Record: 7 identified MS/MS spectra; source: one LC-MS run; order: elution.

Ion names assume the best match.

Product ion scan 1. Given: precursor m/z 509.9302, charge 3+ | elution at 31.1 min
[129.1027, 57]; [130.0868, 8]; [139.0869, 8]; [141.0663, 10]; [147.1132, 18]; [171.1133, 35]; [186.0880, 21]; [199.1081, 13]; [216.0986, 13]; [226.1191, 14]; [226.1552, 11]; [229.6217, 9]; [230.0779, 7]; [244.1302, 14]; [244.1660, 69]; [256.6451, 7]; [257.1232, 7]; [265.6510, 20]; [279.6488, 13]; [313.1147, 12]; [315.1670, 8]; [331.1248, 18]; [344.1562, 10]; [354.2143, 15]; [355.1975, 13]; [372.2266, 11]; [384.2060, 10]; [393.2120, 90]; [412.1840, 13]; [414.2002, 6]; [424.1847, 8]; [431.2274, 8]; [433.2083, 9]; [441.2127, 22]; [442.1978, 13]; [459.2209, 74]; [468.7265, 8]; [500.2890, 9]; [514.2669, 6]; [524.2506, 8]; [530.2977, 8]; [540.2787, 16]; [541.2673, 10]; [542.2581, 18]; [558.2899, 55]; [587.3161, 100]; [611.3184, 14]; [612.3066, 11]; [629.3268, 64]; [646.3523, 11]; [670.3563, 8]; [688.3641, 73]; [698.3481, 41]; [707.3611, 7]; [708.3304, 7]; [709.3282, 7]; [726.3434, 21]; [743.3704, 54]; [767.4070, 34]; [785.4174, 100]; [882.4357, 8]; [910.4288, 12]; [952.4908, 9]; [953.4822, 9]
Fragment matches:
  147.1132 y1
  244.1660 y2
  372.2266 y3
  500.2890 y4
  587.3161 y5
  688.3641 y6
  785.4174 y7
  393.2120 y7++
  244.1302 b2
  459.2209 b4
  558.2899 b5
  279.6488 b5++
  629.3268 b6
  315.1670 b6++
  743.3704 b7
  129.1027 y1-H2O
  130.0868 y1-NH3
  226.1552 y2-H2O
  354.2143 y3-H2O
  355.1975 y3-NH3
  670.3563 y6-H2O
  767.4070 y7-H2O
  384.2060 y7-H2O++
  882.4357 y8-NH3
  952.4908 y9-H2O
  226.1191 b2-H2O
  441.2127 b4-H2O
  442.1978 b4-NH3
  540.2787 b5-H2O
  541.2673 b5-NH3
  611.3184 b6-H2O
  612.3066 b6-NH3
  726.3434 b7-NH3
  431.2274 a4
  530.2977 a5
  171.1133 internal VA
  186.0880 internal AN
  199.1081 internal PT
  216.0986 internal NT
  230.0779 internal N[Deamidated]N
  257.1232 internal QQ
  313.1147 internal N[Deamidated]NT-H2O
  331.1248 internal N[Deamidated]NT
  344.1562 internal SQQ
  414.2002 internal PTSQ
  542.2581 internal PTSQQ
Peptide candidates:
1. KN[Deamidated]NTVANPTSQQPK, 0.90
2. KNN[Deamidated]TVANPTSQQPK, 0.10
The fragments leave the site open.

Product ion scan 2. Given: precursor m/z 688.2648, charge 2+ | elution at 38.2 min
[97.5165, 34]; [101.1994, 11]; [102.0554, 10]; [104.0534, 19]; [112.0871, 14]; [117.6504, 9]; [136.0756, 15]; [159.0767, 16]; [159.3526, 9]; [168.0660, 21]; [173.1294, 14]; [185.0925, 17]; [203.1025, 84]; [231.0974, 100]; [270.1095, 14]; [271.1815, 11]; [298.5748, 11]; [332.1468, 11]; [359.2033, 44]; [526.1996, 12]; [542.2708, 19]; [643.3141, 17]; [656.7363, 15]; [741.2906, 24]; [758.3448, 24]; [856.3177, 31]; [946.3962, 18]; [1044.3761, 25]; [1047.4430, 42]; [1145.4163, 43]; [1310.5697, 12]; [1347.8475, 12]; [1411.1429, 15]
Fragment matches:
  359.2033 y3
  526.1996 y4
  741.2906 y6
  856.3177 y7
  1044.3761 y9
  1145.4163 y10
  231.0974 b2
  332.1468 b3
  542.2708 y5-H3PO4
  643.3141 y6-H3PO4
  758.3448 y7-H3PO4
  946.3962 y9-H3PO4
  1047.4430 y10-H3PO4
  203.1025 a2
  159.0767 internal TG
  185.0925 internal PS
  102.0554 Imm-E
  104.0534 Imm-M
  112.0871 Imm-R-NH3
Peptide candidates:
1. TETGMDTNS[Phospho]PSR, 0.98

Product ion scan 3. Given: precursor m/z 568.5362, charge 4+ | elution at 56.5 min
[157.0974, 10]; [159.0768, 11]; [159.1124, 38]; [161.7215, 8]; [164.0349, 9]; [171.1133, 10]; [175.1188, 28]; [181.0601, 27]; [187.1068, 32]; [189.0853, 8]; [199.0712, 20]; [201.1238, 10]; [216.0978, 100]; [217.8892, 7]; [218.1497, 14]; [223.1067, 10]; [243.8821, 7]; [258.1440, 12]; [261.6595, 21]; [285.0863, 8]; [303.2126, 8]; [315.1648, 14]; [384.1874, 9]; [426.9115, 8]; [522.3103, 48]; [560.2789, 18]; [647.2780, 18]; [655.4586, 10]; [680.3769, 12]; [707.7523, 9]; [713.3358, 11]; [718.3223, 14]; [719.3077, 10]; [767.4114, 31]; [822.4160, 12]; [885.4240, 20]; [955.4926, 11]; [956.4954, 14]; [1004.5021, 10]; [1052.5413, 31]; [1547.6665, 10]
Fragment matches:
  175.1188 y1
  522.3103 y4
  261.6595 y4++
  680.3769 y6
  767.4114 y7
  955.4926 y9
  1052.5413 y10
  885.4240 y17++
  216.0978 b2
  315.1648 b3
  199.0712 b2-NH3
  384.1874 b4-H2O
  159.0768 internal GT
  159.1124 internal VS-CO
  171.1133 internal VA
  187.1068 internal VS
  189.0853 internal ST
  258.1440 internal SVA
  956.4954 y9 13C
Peptide candidates:
1. SQVSVAADKNM[Oxidation]APSTSGTPIHR selected as M+1, 0.90

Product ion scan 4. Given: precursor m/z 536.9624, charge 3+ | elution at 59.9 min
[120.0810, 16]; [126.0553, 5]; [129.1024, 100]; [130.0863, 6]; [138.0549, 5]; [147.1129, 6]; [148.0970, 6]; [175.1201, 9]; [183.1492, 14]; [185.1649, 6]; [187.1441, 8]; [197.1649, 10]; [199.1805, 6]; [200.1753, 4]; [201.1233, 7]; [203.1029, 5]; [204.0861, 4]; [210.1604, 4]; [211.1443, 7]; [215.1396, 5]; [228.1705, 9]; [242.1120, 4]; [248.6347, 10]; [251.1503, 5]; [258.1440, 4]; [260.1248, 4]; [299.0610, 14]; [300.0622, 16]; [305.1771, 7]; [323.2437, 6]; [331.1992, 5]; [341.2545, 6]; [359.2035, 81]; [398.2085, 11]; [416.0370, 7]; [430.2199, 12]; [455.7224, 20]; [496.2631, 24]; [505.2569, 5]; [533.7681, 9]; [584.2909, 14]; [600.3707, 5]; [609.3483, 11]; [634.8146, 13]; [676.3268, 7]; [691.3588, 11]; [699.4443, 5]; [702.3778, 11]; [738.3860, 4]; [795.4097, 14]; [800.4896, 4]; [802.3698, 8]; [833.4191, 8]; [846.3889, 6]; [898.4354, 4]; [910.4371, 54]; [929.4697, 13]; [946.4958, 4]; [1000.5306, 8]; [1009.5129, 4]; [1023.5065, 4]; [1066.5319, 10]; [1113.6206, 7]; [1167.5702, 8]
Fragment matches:
  175.1201 y1
  359.2035 y3
  496.2631 y4
  248.6347 y4++
  609.3483 y5
  305.1771 y5++
  738.3860 y6
  795.4097 y7
  398.2085 y7++
  910.4371 y8
  455.7224 y8++
  1009.5129 y9
  505.2569 y9++
  1066.5319 y10
  533.7681 y10++
  1167.5702 y11
  584.2909 y11++
  634.8146 y12++
  691.3588 y13++
  228.1705 b2
  341.2545 b3
  600.3707 b6
  699.4443 b7
  1000.5306 b10
  1113.6206 b11
  210.1604 b2-H2O
  211.1443 b2-NH3
  323.2437 b3-H2O
  200.1753 a2
  187.1441 internal LT-CO
  203.1029 internal TT
  215.1396 internal LT
  242.1120 internal TTG-H2O
  251.1503 internal LH
  258.1440 internal TGV
  260.1248 internal TTG
Peptide candidates:
1. KVLTTGVN[Deamidated]GELHPSR, 0.99

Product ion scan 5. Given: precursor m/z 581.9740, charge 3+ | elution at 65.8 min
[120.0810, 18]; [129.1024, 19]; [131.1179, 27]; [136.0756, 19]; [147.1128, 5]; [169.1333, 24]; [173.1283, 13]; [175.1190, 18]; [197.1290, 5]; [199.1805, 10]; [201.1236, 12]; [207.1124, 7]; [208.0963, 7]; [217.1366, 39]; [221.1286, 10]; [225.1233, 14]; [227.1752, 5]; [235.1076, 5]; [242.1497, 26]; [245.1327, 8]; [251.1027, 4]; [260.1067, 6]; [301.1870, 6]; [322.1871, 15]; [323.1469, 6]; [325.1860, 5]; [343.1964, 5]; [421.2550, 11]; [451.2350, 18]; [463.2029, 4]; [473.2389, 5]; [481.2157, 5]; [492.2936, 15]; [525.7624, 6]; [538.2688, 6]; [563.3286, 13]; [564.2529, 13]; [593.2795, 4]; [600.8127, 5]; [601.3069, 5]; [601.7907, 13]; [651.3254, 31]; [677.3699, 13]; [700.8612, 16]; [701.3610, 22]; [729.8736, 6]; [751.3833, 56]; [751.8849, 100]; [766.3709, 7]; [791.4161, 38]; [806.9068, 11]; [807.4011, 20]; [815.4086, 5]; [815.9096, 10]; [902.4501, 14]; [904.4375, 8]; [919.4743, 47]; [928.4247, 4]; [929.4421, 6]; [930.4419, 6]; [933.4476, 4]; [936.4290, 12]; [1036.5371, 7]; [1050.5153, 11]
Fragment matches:
  175.1190 y1
  473.2389 y7++
  601.7907 y9++
  651.3254 y10++
  700.8612 y11++
  751.3833 y12++
  815.4086 y13++
  242.1497 b2
  343.1964 b3
  593.2795 y9-NH3++
  806.9068 y13-NH3++
  225.1233 b2-NH3
  325.1860 b3-H2O
  701.3610 y11++ 13C
  751.8849 y12++ 13C
  807.4011 y13-NH3++ 13C
  815.9096 y13++ 13C
Peptide candidates:
1. LQTVVQENEELRER selected as M+1, 0.99

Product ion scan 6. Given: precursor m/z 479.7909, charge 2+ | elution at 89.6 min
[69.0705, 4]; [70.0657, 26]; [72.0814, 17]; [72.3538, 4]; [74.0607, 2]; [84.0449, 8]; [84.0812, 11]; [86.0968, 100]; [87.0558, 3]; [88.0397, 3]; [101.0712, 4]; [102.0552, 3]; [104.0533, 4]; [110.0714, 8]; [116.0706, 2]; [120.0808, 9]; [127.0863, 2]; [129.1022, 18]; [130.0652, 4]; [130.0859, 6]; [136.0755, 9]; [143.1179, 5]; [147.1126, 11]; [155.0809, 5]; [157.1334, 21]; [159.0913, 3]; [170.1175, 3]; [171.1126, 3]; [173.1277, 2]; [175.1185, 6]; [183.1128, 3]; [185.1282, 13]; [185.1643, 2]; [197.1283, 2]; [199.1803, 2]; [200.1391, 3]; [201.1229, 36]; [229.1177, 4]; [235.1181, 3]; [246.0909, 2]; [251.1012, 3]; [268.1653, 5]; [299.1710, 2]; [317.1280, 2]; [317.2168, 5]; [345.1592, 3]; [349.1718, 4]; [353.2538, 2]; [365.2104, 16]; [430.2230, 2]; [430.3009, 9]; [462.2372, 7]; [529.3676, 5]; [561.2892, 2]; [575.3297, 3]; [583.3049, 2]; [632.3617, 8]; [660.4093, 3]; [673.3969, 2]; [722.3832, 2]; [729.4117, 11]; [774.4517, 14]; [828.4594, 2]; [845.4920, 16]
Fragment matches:
  147.1126 y1
  317.2168 y3
  430.3009 y4
  529.3676 y5
  660.4093 y6
  774.4517 y7
  845.4920 y8
  185.1282 b2
  299.1710 b3
  129.1022 y1-H2O
  130.0859 y1-NH3
  828.4594 y8-NH3
  157.1334 a2
  143.1179 internal LG-CO
  171.1126 internal LG
  246.0909 internal NM
  317.1280 internal ANM
  345.1592 internal NMV
  72.0814 Imm-V
  84.0812 Imm-K-NH3
  86.0968 Imm-L/I
  87.0558 Imm-N
  104.0533 Imm-M
Peptide candidates:
1. IANMVLGLK, 0.99

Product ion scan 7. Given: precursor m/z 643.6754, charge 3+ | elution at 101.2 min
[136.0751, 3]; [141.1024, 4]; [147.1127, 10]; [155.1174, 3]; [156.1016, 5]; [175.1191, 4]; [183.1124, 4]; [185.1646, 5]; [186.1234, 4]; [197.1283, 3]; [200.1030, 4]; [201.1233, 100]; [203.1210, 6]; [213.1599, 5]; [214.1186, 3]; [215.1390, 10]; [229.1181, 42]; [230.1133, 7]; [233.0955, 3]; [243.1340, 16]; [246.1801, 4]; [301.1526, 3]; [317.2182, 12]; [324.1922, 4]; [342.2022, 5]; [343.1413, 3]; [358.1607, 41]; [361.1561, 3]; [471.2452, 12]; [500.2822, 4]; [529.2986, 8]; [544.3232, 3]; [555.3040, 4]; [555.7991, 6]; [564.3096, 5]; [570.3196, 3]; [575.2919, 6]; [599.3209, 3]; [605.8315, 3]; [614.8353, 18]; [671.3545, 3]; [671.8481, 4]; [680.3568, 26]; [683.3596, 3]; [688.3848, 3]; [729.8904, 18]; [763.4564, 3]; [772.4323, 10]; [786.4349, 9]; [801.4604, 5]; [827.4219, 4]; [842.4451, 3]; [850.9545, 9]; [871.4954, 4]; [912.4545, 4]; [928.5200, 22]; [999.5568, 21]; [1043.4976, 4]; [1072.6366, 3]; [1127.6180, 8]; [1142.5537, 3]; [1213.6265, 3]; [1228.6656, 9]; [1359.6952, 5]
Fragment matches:
  147.1127 y1
  246.1801 y2
  317.2182 y3
  529.2986 y5
  772.4323 y7
  871.4954 y8
  928.5200 y9
  999.5568 y10
  500.2822 y10++
  1127.6180 y11
  564.3096 y11++
  1228.6656 y12
  614.8353 y12++
  1359.6952 y13
  680.3568 y13++
  729.8904 y14++
  786.4349 y15++
  850.9545 y16++
  229.1181 b2
  358.1607 b3
  471.2452 b4
  555.3040 y11-H2O++
  555.7991 y11-NH3++
  605.8315 y12-H2O++
  671.3545 y13-H2O++
  671.8481 y13-NH3++
  842.4451 y16-NH3++
  912.4545 b8-H2O
  201.1233 a2
  185.1646 internal LV-CO
  200.1030 internal QA
  213.1599 internal LV
  215.1390 internal IE-CO
  230.1133 internal TQ
  233.0955 internal MT
  243.1340 internal IE
  301.1526 internal TQA
  324.1922 internal ELV-H2O
  342.2022 internal ELV
  343.1413 internal MTQ-H2O
  361.1561 internal MTQ
Peptide candidates:
1. DIELVMTQAGVSRPN[Deamidated]AVK, 0.98

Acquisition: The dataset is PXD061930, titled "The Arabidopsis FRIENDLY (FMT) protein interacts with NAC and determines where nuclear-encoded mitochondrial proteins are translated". The biological material was derived from Arabidopsis thaliana. The study asks which proteins are near the Arabidopsis FRIENDLY (FMT) protein during translation, using TurboID proximity labelling. Seedlings expressing Turbo-FMT or the Turbo-YFP control were labelled with biotin, with or without prior cycloheximide to block translation. Biotinylated proteins were purified and identified by LC-MS/MS. Experimental condition: material: seedlings; time: 8 days growth, 6 h biotin labelling; medium: liquid medium; extract: streptavidin-purified biotinylated proteins, on-bead trypsin digest. The digesting enzyme was trypsin. Instrument for these spectra: Q Exactive Plus.